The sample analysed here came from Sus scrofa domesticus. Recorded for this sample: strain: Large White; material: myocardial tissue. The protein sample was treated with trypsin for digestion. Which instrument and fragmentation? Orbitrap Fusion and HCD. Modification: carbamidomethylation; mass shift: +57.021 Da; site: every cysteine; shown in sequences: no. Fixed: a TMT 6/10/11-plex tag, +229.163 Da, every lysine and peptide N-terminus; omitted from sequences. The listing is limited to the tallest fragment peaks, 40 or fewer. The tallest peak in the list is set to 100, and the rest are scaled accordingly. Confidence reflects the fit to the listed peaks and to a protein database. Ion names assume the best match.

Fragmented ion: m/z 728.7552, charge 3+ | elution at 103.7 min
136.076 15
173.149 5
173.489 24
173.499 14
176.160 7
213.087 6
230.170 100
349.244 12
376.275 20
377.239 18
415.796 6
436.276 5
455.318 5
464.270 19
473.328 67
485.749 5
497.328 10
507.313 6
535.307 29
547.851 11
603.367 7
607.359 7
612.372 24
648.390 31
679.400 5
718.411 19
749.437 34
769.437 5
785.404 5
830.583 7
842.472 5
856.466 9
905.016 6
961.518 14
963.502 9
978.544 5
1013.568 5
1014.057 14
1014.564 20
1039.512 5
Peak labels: {"y1": 376.275, "y2": 473.328, "y3": 830.583, "y3^2": 415.796, "y4^2": 497.328, "y5^2": 547.851, "y6^2": 612.372, "y8^2": 718.411, "b1": 377.239, "b2": 464.270, "b3": 535.307, "b4": 648.390, "b5": 749.437, "b7": 961.518, "b11^2": 856.466, "y2-H2O": 455.318, "y6-H2O^2": 603.367, "a1": 349.244, "a2": 436.276, "a3": 507.313, "int PD": 213.087, "int PDETYK": 963.502, "Y immonium": 136.076, "cleaved tag": 230.170}
Peptide call: FSALTPDETYKPK, 0.99
PTMs: only the fixed ones
Calculated monoisotopic mass: 2183.2447 Da
Precursor mass error: -0.4 ppm
Intensity explained: 78%
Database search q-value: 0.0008
Order not shown by the fragments: P6-D7